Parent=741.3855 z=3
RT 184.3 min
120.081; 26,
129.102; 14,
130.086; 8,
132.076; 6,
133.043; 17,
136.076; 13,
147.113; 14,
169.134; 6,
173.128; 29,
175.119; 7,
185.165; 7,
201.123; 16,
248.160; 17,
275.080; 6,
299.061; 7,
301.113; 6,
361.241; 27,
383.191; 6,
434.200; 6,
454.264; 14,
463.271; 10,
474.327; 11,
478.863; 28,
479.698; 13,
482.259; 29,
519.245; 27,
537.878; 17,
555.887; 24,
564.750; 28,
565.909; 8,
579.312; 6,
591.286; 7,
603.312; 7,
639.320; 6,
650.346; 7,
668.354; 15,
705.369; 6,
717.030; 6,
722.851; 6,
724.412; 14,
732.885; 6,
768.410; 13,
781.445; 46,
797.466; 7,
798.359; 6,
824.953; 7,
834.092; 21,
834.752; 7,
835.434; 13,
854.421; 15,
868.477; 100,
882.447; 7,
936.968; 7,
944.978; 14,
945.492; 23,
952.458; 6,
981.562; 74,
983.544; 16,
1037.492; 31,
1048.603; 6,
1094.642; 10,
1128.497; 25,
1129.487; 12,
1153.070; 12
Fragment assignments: y(8) (868.477), y(9) (981.562), y(7) (781.445), internal IS-CO (173.128), b(5) (482.259), y(3) (361.241), b(11) (1128.497), y(2) (248.160), immonium C(cam) (133.043), internal IS (201.123), b(9) (854.421), b(7) (668.354), y(1)-H2O (129.102), y(1) (147.113), y(6) (724.412), a(5) (454.264), immonium Y (136.076), y(4) (474.327), y(10) (1094.642), y(1)-NH3 (130.086), b(7)-H2O (650.346), internal NC[+57.0215] (275.080), internal GEN (301.113), b(4) (383.191)
Sequence: LGPDVSVGENC[+57.0215]IISGSYILTK - near certain
Chemical formula: C97H160N24O33S
Error: +2.1 ppm
Taxon: Homo sapiens
Order not fixed by the main ion series: L1-D4, S6-V7, G8-E9, N10-C11, S16-Y17

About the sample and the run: Source species: Homo sapiens. FFPE tissue microdissection, protein extraction, digestion, LC-MS/MS on Q Exactive; total protein approach quantification. The sample: material: colorectal tissue, microdissected cells (FFPE); clinical group: adenoma. Cleaved with trypsin. The experiment used HCD for fragmentation.